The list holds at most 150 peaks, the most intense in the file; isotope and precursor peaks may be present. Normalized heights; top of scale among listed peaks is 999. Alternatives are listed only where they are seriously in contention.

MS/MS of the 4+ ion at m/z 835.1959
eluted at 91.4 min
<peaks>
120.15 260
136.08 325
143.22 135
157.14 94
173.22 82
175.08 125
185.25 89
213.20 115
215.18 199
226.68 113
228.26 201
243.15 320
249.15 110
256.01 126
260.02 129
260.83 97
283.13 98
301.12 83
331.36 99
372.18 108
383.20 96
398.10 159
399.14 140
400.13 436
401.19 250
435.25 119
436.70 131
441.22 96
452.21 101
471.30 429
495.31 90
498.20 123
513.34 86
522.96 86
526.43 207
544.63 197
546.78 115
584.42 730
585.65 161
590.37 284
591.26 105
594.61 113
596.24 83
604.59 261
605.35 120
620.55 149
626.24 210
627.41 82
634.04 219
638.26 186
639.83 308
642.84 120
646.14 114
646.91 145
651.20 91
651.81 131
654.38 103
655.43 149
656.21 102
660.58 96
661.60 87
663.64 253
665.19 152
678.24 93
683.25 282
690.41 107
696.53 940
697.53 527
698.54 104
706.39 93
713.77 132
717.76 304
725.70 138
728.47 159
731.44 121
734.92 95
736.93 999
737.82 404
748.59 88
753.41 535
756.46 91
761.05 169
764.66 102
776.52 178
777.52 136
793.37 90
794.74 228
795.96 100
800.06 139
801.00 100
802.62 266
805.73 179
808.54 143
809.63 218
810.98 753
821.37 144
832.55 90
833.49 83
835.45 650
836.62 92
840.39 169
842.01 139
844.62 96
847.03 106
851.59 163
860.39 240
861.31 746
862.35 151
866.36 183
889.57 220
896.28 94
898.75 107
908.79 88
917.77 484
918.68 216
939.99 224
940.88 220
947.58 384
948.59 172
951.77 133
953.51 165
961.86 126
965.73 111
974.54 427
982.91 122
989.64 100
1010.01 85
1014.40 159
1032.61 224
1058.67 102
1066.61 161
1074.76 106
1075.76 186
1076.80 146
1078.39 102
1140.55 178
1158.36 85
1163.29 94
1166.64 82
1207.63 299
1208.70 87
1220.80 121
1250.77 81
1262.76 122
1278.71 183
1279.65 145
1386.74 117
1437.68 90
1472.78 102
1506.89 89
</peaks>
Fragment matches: 175.08 = y1+ +R; 400.13 = y3+ +PQ; 471.30 = y4+ +A; 584.42 = y5+ +L; 697.53 = y6+ +I; 947.58 = y8+ +SY; 1472.78 = y13+; 736.93 = y13++; 861.31 = y15++ +TF; 917.77 = y16++ +I; 243.15 = b2+ +IE; 495.31 = b8++; 1207.63 = b10+ +AF; 696.53 = b12++ +IA; 809.63 = b14++ +LI; 157.14 = y1-H2O+; 383.20 = y3-NH3+; 215.18 = a2+; 1075.76 = y9+ or y28+++; 120.15 = immonium F; 136.08 = immonium Y; 698.54 = y6+ M+1; 948.59 = y8+ M+1; 1208.70 = b10+ M+1
Putative IDs:
* IEYDPNRTAFIALITFPDGKQSYILAPQR 98%
Elemental formula: C154H237N39O44
Monoisotopic mass: 3336.7507 Da
Explained intensity: 30%
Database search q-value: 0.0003
Protein's organism: Methylorubrum extorquens
Measured neutral mass: 3336.754 Da

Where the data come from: The biological source of the sample is Methylorubrum extorquens PA1. The sample: strain: PA1; material: bacterial cells. The digest was prepared with trypsin. MS instrument: Orbitrap Fusion | fragmentation: HCD. Expect fragment mass errors of up to 0.5 m/z.